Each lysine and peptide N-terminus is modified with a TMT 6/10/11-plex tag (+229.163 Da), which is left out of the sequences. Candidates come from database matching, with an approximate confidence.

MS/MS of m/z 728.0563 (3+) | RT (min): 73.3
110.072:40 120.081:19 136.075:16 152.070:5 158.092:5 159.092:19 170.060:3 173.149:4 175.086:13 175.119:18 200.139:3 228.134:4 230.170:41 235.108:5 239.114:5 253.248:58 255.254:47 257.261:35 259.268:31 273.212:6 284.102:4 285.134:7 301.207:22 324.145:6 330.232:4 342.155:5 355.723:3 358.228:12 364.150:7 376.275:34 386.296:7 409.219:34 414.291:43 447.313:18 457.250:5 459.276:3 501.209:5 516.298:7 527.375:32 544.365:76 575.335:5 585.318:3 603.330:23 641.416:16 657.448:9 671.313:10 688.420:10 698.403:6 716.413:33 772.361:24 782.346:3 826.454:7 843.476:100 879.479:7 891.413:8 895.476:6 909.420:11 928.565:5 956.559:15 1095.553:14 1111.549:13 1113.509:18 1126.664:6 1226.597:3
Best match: ALLNSDLIGFHTFDYAR
Certainty: 98%
Lower-ranked matches: nothing close
Precursor error: +2.3 ppm; Cleavages seen: 13 of 16; Order taken from the database: S5-D6, F13-D14, Y15-A16
Matched peaks: 175.119: y1 | 409.219: y3 | 671.313: y5 | 772.361: y6 | 909.420: y7 | 1113.509: y9 | 1226.597: y10 | 301.207: b1 | 414.291: b2 | 527.375: b3 | 641.416: b4 | 843.476: b6 | 956.559: b7 | 1126.664: b9 | 158.092: y1-NH3 | 891.413: y7-H2O | 826.454: b6-NH3 | 273.212: a1 | 386.296: a2 | 928.565: a7 | 200.139: int. LN-CO | 228.134: int. LN | 235.108: int. YA | 239.114: int. HT | 285.134: int. FH | 342.155: int. GFH | 364.150: int. TFD | 501.209: int. HTFD | 110.072: H immonium | 120.081: F immonium | 136.075: Y immonium | 230.170: cleaved tag

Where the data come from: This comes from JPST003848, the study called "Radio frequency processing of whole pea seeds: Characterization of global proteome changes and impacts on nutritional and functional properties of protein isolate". The sample under study is from Lathyrus oleraceus subsp. oleraceus. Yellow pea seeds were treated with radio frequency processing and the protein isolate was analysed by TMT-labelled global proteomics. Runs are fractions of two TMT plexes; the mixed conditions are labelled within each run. Conditions of this sample: material: seed protein isolate. The peptides come from proteins digested with trypsin. The peptides were measured on Q Exactive.